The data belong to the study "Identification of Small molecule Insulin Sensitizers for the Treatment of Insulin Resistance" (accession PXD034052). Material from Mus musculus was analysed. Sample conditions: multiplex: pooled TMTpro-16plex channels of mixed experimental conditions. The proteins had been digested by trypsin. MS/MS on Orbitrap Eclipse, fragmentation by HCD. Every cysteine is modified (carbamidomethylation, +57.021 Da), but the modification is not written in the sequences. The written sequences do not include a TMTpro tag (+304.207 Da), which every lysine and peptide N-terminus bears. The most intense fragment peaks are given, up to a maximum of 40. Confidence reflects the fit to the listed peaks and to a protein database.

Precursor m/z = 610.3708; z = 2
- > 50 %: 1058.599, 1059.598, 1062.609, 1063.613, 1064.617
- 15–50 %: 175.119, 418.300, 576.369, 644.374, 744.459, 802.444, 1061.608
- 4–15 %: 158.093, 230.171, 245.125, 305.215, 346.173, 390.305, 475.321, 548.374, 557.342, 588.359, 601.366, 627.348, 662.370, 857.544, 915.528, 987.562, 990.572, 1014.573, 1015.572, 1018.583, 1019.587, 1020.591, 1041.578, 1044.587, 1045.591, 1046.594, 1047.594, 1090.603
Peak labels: 175.12 = y1 +R | 644.37 = y6 | 802.44 = y8 +GT | 418.30 = b1 +L | 475.32 = b2 +G | 576.37 = b3 +T | 744.46 = b5 +PA | 857.54 = b6 +L | 158.09 = y1-NH3 | 245.13 = y2-NH3 | 346.17 = y3-NH3 | 627.35 = y6-NH3 | 390.31 = a1 | 548.37 = a3 | 601.37 = parent-H2O++ | 305.22 = intact tag
ID: LGTPALTSR
How sure: 99%
Could also be: none
Modifications: only the fixed ones
Calculated mass: 1218.7257 Da
Explained intensity: 28%
Bonds covered: 6 of 8
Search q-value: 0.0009
Protein: Serine hydroxymethyltransferase, cytosolic (Shmt1, P50431)
Organism: Mus musculus
Precursor neutral mass: 1218.727 Da
Residues the ladder does not order: P4-A5, T7-S8